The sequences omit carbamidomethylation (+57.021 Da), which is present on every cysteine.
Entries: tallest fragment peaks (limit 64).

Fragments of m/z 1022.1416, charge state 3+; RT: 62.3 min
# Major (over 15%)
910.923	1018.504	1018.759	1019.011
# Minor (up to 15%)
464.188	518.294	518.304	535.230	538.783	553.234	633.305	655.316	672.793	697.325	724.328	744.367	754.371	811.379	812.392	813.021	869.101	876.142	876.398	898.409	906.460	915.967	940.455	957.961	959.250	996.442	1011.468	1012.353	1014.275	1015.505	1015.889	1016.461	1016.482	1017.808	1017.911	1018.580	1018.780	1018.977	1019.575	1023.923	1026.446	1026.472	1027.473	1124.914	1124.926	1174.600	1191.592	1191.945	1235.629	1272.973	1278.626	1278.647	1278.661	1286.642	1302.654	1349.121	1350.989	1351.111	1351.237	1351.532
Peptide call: TGMNLSDFERIEINEAFASQYLACER
Match confidence: low
Neutral mass: 3063.403 Da
Peak labels: b16++ = 910.923; y6+ = 811.379; y4+ = 535.230; y3+ = 464.188; b12++ = 697.325; y8+ = 1026.472; parent-NH3+++ = 1016.461; b18-NH3++ = 1011.468

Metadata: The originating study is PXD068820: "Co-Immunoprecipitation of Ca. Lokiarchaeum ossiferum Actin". The material is from Candidatus Lokiarchaeum ossiferum. The enzyme used for digestion was trypsin. What were the spectra measured on? timsTOF HT.